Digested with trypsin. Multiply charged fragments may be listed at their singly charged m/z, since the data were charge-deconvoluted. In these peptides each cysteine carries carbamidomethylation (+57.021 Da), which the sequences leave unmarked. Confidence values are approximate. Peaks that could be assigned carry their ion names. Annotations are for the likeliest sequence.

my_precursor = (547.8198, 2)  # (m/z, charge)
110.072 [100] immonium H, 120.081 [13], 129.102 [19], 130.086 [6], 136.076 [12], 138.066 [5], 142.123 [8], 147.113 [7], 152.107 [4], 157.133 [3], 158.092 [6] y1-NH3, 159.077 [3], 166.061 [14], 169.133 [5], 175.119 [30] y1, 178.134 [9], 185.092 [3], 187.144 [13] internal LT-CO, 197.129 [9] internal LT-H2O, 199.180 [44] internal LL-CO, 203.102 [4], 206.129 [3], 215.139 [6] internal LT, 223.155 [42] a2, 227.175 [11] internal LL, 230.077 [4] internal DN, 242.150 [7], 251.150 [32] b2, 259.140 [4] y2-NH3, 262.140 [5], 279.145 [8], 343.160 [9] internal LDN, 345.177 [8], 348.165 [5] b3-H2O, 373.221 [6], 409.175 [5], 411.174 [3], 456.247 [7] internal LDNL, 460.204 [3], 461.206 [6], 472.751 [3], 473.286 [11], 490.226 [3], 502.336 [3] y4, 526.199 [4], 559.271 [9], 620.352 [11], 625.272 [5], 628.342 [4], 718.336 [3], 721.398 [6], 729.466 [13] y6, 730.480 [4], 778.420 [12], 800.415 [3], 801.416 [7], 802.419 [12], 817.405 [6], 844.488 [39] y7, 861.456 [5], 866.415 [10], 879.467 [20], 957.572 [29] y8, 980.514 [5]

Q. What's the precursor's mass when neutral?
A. It comes to 1093.625 Da, via (m/z − 1.00728) × 2.

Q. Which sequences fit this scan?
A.
1) HLDNLLLTR | secure

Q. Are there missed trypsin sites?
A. No, none.

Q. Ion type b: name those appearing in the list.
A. b2.

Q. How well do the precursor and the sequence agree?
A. From the calculated m/z, 547.8195, an error of +0.6 ppm follows.

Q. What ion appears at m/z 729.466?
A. You are looking at y6 at m/z 729.466, which corresponds to the last 6 residues (NLLLTR), charge 1+.